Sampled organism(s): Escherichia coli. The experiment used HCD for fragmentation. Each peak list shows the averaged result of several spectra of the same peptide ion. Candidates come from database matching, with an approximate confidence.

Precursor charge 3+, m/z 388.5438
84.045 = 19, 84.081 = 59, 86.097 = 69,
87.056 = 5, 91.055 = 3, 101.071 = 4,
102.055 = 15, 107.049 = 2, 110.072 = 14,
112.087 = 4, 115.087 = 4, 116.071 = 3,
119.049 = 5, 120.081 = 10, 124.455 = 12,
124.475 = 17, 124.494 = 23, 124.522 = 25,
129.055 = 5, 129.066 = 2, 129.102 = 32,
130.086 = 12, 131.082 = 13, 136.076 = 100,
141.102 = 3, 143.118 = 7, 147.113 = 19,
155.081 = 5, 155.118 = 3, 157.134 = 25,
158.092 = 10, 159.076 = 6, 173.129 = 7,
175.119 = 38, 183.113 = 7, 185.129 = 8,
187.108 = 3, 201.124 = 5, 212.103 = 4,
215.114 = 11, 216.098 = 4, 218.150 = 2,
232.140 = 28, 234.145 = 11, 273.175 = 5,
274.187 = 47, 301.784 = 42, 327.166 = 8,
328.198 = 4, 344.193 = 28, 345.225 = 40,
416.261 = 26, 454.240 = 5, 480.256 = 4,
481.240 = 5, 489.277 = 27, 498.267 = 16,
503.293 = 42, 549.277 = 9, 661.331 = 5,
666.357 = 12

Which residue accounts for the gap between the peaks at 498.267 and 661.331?
The separation is 163.064, consistent with tyrosine (Y) at residue mass 163.063.

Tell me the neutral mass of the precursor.
1162.610 Da. Working: subtract the proton mass 1.00728 from the m/z, then multiply by 3.

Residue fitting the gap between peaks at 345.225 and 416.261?
Taking the difference yields 71.036, in agreement with alanine (A), residue mass 71.037.

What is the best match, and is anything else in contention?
{"KTNPGYSAIGR": 0.99}

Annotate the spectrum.
imm K-NH3 at 84.081 | imm L/I at 86.097 | imm N at 87.056 | imm R-NH3 at 112.087 | int SA-CO at 131.082 | imm Y at 136.076 | int PG at 155.081 | int AI-CO at 157.134 | y1-NH3 at 158.092 | int SA at 159.076 | y1 at 175.119 | int AI at 185.129 | int NP at 212.103 | y2-NH3 at 215.114 | int TN at 216.098 | y2 at 232.140 | b3-NH3 at 327.166 | y3-NH3 at 328.198 | b3 at 344.193 | y3 at 345.225 | y4 at 416.261 | b5-H2O at 480.256 | b5-NH3 at 481.240 | b5 at 498.267 | y5 at 503.293 | b6 at 661.331 | y6 at 666.357

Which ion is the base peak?
The ion observed at m/z 136.076 is imm Y. It represents the immonium ion of tyrosine.

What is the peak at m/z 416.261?
m/z 416.261 is identified as y4, representing the last 4 residues (AIGR), charge 1+.

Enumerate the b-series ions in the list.
b3, b5 and b6.